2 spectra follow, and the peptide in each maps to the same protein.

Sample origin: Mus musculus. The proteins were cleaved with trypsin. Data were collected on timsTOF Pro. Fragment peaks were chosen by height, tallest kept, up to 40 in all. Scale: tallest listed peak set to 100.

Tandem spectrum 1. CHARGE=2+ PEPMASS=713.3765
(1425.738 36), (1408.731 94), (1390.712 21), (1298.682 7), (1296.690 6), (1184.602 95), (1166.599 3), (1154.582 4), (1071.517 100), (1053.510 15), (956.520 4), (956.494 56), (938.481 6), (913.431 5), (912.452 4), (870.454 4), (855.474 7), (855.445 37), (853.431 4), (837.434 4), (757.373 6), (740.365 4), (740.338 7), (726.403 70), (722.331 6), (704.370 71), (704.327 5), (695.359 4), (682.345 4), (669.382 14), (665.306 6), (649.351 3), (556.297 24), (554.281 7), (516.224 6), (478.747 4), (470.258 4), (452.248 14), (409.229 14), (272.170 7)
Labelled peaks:
272.170,y_2 +PR
409.229,y_3 +H
556.297,y_4 +F
669.382,y_5 +I
726.403,y_6 +G
855.445,y_7 +E
956.494,y_8 +T
478.747,y_8 2+
1071.517,y_9 +D
1184.602,y_10 +I
649.351,y_11 2+ +I
470.258,b_4
757.373,b_7 +TEG
870.454,b_8 +I
1154.582,b_10 +FH
837.434,y_7-H2O
938.481,y_8-H2O
1053.510,y_9-H2O
1166.599,y_10-H2O
452.248,b_4-H2O
554.281,b_5-NH3
682.345,b_6-H2O
740.338,b_7-NH3
853.431,b_8-NH3
704.370,precursor-H2O 2+
1425.738,precursor
Possible sequences:
1. QIIDTEGIFHPR 0.99

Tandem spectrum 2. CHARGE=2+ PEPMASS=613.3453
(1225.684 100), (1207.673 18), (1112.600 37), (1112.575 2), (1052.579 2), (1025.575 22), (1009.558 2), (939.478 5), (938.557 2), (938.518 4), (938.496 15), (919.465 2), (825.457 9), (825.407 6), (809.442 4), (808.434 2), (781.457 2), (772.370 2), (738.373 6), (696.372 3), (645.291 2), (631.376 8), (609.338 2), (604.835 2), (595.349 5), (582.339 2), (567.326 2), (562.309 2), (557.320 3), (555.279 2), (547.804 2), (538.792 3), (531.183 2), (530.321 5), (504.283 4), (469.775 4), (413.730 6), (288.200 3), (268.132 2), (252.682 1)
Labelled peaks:
288.200,y_2 +LR
530.321,y_4 +LE
631.376,y_5 +T
825.457,y_6 +H(+57.02)
938.557,y_7 +L
469.775,y_7 2+
1025.575,y_8 +S
1112.600,y_9 +S
696.372,b_6
809.442,b_7 +L
938.496,b_8 +E
808.434,y_6-NH3
504.283,y_8-H2O 2+
547.804,y_9-H2O 2+
781.457,a_7
604.835,precursor-NH3 2+
1225.684,precursor
Possible sequences:
1. LSSLH(+57.02)TLELR 0.90

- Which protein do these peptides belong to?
  Leucine-rich repeat-containing protein 23 (Lrrc23, O35125).

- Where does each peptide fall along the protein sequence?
  QIIDTEGIFHPR (142-153), LSSLHTLELR (175-184).

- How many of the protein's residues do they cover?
  6%, that is 22 of 340 residues.